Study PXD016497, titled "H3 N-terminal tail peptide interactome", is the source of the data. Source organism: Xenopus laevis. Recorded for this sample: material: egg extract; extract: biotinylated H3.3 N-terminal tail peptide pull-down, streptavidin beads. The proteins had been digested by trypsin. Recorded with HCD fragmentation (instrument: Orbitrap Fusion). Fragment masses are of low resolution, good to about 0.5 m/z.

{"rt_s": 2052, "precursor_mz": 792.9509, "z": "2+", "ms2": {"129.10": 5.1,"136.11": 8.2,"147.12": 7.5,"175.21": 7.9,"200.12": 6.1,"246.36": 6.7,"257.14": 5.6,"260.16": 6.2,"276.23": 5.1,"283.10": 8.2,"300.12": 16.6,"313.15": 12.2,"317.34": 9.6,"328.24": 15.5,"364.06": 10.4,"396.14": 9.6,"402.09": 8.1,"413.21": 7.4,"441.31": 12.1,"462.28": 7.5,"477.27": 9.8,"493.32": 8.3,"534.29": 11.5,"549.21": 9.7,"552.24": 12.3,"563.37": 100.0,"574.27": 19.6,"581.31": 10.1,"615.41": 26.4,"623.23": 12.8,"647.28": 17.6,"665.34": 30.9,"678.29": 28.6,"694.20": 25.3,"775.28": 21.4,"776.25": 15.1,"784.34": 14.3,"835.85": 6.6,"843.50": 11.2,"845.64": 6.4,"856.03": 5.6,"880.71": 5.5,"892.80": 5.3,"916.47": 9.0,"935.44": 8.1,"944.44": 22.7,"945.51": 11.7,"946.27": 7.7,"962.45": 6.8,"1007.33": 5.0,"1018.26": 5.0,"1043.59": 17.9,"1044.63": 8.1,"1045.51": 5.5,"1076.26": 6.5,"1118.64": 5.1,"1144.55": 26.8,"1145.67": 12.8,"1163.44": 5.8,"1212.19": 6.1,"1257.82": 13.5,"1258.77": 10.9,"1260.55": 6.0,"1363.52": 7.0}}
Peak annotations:
ion	m/z
y1	147.12
b3	200.12
y2	246.36
b4	257.14
a5	300.12
b5	328.24
b6	441.31
y6	615.41
b8-H2O	623.23
y13²⁺	665.34
y8	843.50
y9	944.44
y9 isotope	945.51
y10	1043.59
y10 isotope	1044.63
y11	1144.55
y11 isotope	1145.67
y12	1257.82
y12 isotope	1258.77
Match: AGAGALTVTIDGPSKVK, 0.99
PTMs: none | Formula: C69H121N19O23 | Calculated mass: 1583.8883 Da | Precursor error: -0.6 ppm | Share of listed intensity explained: 35% | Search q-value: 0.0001